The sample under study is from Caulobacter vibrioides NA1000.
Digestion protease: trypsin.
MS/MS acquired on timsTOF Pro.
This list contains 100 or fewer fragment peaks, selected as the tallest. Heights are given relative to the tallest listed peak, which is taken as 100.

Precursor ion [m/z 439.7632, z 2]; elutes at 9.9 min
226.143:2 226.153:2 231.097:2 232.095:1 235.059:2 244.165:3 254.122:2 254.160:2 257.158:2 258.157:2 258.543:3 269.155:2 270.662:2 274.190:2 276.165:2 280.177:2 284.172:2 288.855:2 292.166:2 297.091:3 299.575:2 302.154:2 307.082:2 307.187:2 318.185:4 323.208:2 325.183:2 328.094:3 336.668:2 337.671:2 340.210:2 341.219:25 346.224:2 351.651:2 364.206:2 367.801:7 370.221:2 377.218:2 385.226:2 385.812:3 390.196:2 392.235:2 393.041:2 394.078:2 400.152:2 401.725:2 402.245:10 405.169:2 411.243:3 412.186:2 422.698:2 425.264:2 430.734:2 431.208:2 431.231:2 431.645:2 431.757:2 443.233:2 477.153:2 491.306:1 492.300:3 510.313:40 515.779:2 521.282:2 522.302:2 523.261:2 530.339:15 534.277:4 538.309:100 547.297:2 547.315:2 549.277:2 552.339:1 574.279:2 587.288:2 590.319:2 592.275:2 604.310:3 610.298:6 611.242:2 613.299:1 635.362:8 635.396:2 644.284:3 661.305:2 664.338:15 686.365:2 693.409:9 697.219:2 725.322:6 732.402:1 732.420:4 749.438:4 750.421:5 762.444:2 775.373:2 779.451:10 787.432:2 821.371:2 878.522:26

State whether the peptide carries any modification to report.
No modifications to list.

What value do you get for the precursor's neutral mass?
In daltons, 877.512, from (m/z − 1.00728) × 2.

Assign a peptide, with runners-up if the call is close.
VNRPAPPK
Conf.: near certain, 99%
Close rivals: none

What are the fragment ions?
  226.153 y2-H2O
  244.165 y2
  318.185 b6++
  323.208 y3-H2O
  341.219 y3
  370.221 b3
  510.313 a5
  521.282 b5-NH3
  538.309 b5
  635.362 b6
  732.420 b7
  779.451 y7
  878.522 parent

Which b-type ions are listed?
b3, b5, b6 and b7.

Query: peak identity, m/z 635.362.
m/z: 635.362 | Ion: b6 | Description: the first 6 residues (VNRPAP), charge 1+